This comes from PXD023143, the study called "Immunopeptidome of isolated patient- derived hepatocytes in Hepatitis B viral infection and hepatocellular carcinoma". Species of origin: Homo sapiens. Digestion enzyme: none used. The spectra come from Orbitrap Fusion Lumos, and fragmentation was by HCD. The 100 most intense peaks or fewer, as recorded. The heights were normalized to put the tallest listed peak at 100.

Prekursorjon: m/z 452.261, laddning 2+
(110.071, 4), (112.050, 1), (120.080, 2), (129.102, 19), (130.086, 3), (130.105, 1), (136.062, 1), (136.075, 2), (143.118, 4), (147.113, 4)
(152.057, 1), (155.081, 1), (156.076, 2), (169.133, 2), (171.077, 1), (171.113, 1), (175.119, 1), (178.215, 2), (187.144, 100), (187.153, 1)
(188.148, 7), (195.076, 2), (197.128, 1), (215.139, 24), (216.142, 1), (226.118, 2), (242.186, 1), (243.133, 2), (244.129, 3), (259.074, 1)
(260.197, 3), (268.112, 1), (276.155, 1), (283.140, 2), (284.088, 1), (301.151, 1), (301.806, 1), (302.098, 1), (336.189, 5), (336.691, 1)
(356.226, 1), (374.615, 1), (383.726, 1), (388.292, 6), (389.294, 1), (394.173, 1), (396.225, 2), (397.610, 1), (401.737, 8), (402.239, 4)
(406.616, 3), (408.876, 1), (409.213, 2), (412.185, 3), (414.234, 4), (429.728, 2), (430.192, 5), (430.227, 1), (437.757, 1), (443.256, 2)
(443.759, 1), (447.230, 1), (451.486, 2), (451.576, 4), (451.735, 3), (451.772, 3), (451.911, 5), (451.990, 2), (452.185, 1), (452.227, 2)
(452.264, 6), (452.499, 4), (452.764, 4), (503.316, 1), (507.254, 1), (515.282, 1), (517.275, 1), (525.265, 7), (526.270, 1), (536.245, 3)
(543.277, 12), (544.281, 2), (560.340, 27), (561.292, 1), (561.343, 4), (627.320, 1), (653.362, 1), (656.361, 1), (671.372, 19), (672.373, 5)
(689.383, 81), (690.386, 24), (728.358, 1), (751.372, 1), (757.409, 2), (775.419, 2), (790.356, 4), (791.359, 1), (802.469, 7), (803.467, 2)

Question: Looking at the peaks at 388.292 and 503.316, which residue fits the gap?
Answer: A residue mass of 115.027, that of aspartate (D), matches the observed gap of 115.024.

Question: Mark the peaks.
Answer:
129.102 → y1-H2O
130.086 → y1-NH3
130.105 → y1-H2O+i
147.113 → y1
187.144 → a2
188.148 → a2+i
197.128 → b2-H2O
215.139 → b2
216.142 → b2+i
242.186 → y2-H2O
243.133 → internal-LE
244.129 → internal-DK
260.197 → y2
284.088 → internal-EGD-H2O
301.151 → internal-GDK
302.098 → internal-EGD
336.189 → y6-H2O(2+)
336.691 → y6-H2O(2+)+i
388.292 → y3
389.294 → y3+i
401.737 → y7(2+)
402.239 → y7(2+)+i
414.234 → internal-GDKL
430.192 → internal-EGDK
443.256 → precursor-H2O(2+)
443.759 → precursor-H2O(2+)+i
452.264 → precursor(2+)
452.764 → precursor(2+)+i
503.316 → y4
560.340 → y5
561.343 → y5+i
671.372 → y6-H2O
672.373 → y6-H2O+i
689.383 → y6
690.386 → y6+i
757.409 → b7
802.469 → y7
803.467 → y7+i

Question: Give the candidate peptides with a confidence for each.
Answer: TLEGDKLK
Certainty: very high, 99%
Next best: none

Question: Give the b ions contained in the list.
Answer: b2 and b7.

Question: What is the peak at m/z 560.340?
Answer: m/z 560.340 corresponds to y5, i.e. the last 5 residues (GDKLK), charge 1+.

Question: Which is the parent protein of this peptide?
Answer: Electron transfer flavoprotein subunit beta (ETFB, P38117), residues 154 to 161.

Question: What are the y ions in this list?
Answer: y1, y2, y3, y4, y5, y6 and y7.